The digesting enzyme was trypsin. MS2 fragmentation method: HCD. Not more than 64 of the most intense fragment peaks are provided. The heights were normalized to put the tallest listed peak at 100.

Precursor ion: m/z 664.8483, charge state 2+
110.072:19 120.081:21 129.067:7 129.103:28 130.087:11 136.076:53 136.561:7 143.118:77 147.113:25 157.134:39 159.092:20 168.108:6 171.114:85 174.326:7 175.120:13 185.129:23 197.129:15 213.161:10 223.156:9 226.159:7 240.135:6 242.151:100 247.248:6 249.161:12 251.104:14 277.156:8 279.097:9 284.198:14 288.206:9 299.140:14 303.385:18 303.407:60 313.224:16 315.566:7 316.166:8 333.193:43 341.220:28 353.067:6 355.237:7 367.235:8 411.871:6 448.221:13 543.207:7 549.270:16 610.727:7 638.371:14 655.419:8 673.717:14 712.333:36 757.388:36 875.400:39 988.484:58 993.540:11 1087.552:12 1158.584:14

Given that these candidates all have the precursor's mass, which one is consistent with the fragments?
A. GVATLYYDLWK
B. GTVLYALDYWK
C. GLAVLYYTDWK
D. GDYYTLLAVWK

Pick C, GLAVLYYTDWK. Counting the matched b and y ions gives 2 for A, 2 for B, 12 for C and 2 for D.

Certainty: 0.99
Marked peaks: 129.103 -> y1-H2O, 130.087 -> y1-NH3, 136.076 -> imm Y, 143.118 -> a2, 147.113 -> y1, 157.134 -> int LA-CO, 159.092 -> imm W, 171.114 -> b2, 185.129 -> int LA, 213.161 -> int VL, 242.151 -> b3, 249.161 -> int LY-CO, 277.156 -> int LY, 284.198 -> int LAV, 313.224 -> a4, 316.166 -> y2-NH3, 333.193 -> y2, 341.220 -> b4, 448.221 -> y3, 549.270 -> y4, 712.333 -> y5, 875.400 -> y6, 988.484 -> y7, 1087.552 -> y8, 1158.584 -> y9